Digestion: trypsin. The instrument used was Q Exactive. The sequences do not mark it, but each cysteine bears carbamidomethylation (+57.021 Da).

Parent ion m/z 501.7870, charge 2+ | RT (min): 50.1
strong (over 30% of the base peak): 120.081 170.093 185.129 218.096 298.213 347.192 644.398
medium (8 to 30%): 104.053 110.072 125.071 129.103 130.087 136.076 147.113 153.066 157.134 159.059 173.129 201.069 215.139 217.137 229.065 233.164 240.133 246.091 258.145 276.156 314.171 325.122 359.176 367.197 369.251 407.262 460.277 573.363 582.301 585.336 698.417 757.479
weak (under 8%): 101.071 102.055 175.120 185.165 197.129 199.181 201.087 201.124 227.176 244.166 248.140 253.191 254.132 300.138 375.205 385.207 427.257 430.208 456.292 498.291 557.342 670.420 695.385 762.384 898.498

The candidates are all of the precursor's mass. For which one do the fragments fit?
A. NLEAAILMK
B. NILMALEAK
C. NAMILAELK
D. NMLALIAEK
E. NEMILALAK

Choice D (NMLALIAEK). Matching the b and y ions to the spectrum gives 1 for A, 3 for B, 4 for C, 10 for D and 1 for E.

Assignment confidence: 99%
Peak assignments: 102.055 (imm. E), 104.053 (imm. M), 129.103 (y_1-H2O), 130.087 (y_1-NH3), 147.113 (y_1), 218.096 (a_2), 229.065 (b_2-NH3), 246.091 (b_2), 258.145 (y_2-H2O), 276.156 (y_2), 298.213 (int(LAL)), 314.171 (int(IAE)), 347.192 (y_3), 359.176 (b_3), 369.251 (int(ALIA)), 427.257 (int(LIAE)), 430.208 (b_4), 460.277 (y_4), 573.363 (y_5), 644.398 (y_6), 757.479 (y_7)